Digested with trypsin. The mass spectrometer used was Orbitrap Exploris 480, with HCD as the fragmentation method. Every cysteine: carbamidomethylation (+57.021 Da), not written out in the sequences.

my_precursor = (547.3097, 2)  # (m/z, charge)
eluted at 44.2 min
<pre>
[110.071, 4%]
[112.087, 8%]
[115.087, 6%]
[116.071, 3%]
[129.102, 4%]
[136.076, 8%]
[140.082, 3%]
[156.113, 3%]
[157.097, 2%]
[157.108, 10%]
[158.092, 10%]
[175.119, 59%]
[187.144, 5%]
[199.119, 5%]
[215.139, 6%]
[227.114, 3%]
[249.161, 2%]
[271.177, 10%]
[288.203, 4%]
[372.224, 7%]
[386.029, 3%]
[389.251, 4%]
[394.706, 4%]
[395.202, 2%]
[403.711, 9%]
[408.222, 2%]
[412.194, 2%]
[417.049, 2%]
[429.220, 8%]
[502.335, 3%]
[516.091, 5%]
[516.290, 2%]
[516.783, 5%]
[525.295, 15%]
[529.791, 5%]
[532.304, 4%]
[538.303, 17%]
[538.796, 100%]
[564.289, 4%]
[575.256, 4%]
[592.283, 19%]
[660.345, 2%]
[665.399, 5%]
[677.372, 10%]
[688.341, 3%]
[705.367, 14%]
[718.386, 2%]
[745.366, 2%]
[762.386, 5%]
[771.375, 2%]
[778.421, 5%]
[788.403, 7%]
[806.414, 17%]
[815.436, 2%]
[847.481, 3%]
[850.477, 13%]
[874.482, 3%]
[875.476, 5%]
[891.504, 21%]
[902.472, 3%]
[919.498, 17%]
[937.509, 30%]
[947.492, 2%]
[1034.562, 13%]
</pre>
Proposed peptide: RSGQYITLR, 0.99
Bond coverage: 7 of 8
Protein: Arginine--tRNA ligase (argS, A0A857DLB7)
Location: 389-397
Organism: Dehalobacter restrictus
Assignments: 112.087 (imm. R-NH3), 136.076 (imm. Y), 157.108 (y1-H2O), 158.092 (y1-NH3), 175.119 (y1), 187.144 (internal IT-CO), 215.139 (internal IT), 227.114 (b2-NH3), 271.177 (y2-NH3), 288.203 (y2), 372.224 (y3-NH3), 389.251 (y3), 394.706 (b7-H2O++), 395.202 (b7-NH3++), 403.711 (b7++), 412.194 (b4-NH3), 429.220 (b4), 502.335 (y4), 538.303 (p-H2O++), 538.796 (p-NH3++), 564.289 (a5), 575.256 (b5-NH3), 592.283 (b5), 665.399 (y5), 677.372 (a6), 688.341 (b6-NH3), 705.367 (b6), 778.421 (a7), 788.403 (b7-H2O), 806.414 (b7), 850.477 (y7), 891.504 (a8), 902.472 (b8-NH3), 919.498 (b8), 937.509 (y8)